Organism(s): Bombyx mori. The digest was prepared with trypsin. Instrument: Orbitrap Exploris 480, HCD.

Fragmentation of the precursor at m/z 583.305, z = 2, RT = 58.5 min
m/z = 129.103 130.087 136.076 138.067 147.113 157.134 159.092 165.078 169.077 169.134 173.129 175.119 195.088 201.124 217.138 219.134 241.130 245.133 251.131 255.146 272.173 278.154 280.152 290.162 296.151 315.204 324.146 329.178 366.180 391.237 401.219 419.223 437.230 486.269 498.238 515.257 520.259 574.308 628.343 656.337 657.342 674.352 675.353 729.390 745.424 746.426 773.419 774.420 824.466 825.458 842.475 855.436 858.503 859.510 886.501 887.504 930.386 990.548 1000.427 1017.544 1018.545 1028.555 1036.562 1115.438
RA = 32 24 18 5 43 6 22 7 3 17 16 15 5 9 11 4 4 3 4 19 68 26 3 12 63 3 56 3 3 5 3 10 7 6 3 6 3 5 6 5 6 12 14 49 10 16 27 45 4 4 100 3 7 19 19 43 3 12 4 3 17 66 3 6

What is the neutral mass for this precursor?
Computed: 1164.595 Da. Method: (m/z − 1.00728) × 2.

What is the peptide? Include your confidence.
HWITINEPR (0.90)

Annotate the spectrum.
y1 at 175.119 | y2 at 272.173 | y3 at 401.219 | y4 at 515.257 | y5 at 628.343 | y6 at 729.390 | y7 at 842.475 | y8 at 1028.555 | b2 at 324.146 | b3 at 437.230 | y2-NH3 at 255.146 | y7-H2O at 824.466 | b3-H2O at 419.223 | a2 at 296.151 | p-H2O++ at 574.308 | immonium W at 159.092

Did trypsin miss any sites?
No, none.

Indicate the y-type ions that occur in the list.
y1, y2, y3, y4, y5, y6, y7 and y8.

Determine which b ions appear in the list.
b2 and b3.

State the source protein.
Cytosolic beta-glucosidase (A0A8R2R4L7), residues 181 to 189.